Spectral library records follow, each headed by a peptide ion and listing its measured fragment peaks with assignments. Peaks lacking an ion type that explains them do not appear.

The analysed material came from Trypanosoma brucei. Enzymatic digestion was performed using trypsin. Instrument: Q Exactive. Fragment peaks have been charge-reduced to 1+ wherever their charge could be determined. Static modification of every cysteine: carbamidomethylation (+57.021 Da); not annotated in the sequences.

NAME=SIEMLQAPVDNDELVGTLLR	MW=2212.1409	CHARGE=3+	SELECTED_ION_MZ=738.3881
* 102.055:0.14 = imm. E
* 169.134:0.12 = int. PV-CO
* 173.129:0.36 = a2
* 175.119:0.30 = y1
* 197.129:0.12 = int. PV
* 201.124:0.25 = b2
* 215.139:0.08 = int. TL
* 288.204:0.14 = y2
* 312.156:0.08 = b3-H2O
* 330.166:0.25 = b3
* 461.208:0.15 = b4
* 502.334:0.10 = y4
* 541.228:0.08 = int. PVDND
* 559.358:1.00 = y5
* 658.426:0.62 = y6
* 755.376:0.11 = b7-H2O
* 771.512:0.25 = y7
* 773.388:0.17 = b7
* 900.550:0.10 = y8
* 1440.764:0.13 = y13
Certainty: almost certain